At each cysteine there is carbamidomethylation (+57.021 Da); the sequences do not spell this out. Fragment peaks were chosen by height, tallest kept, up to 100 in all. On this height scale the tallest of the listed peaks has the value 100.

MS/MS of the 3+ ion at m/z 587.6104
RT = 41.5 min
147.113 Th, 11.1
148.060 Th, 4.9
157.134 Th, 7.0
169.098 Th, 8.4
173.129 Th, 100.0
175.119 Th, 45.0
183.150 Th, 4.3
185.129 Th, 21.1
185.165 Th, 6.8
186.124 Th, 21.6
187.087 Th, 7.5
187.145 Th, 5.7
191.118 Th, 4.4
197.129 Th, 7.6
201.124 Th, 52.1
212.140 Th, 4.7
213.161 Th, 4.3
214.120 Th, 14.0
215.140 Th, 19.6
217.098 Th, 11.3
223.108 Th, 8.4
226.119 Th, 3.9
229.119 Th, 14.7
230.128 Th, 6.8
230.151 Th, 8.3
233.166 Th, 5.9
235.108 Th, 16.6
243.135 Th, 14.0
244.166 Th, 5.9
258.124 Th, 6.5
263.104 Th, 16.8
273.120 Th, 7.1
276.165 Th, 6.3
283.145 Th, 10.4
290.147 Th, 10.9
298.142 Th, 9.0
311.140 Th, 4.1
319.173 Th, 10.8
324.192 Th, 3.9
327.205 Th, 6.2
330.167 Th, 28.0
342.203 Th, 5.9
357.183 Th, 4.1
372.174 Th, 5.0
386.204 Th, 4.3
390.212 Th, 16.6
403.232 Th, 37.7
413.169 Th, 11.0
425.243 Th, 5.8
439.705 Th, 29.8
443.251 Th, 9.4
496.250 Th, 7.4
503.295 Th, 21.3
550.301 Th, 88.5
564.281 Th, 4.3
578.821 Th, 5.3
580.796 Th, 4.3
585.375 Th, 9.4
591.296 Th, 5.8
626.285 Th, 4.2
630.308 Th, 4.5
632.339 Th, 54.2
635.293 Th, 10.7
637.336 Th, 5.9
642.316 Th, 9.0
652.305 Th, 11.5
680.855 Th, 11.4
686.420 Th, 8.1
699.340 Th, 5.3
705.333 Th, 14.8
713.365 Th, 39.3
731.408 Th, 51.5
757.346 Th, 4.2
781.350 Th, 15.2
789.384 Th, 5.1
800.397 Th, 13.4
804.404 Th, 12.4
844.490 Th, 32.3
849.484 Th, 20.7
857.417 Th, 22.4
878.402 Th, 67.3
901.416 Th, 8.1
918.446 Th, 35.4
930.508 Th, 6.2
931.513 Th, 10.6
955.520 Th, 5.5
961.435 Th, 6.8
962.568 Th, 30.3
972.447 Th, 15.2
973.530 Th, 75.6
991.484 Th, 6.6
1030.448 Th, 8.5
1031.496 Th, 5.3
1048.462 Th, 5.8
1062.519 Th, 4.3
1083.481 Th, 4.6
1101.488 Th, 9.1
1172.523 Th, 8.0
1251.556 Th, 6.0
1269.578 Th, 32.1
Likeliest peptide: FDTKPGE[Methyl]DGSYFIDR, favoured
Fragment assignments:
- 175.12: y1
- 235.11: a2
- 263.10: b2
- 273.12: y2-17
- 290.15: y2
- 298.14: int(PGE[Methyl])
- 327.21: int(TKP)
- 357.18: y5^2
- 386.20: y3-17
- 403.23: y3
- 413.17: int(PGE[Methyl]D)
- 550.30: y4
- 626.29: y11-18^2
- 635.29: y11^2
- 699.34: y12^2
- 713.37: y5
- 789.38: b7
- 800.40: y6
- 857.42: y7
- 961.44: b9
- 972.45: y8
- 1030.45: b10-18
- 1048.46: b10
- 1172.52: y10
- 1269.58: y11

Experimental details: Recorded for this sample: organism: Pseudodiploria clivosa; material: coral nubbin (tissue with skeleton). Cleavage enzyme: trypsin. Tandem mass spectra were obtained on Orbitrap Fusion Lumos.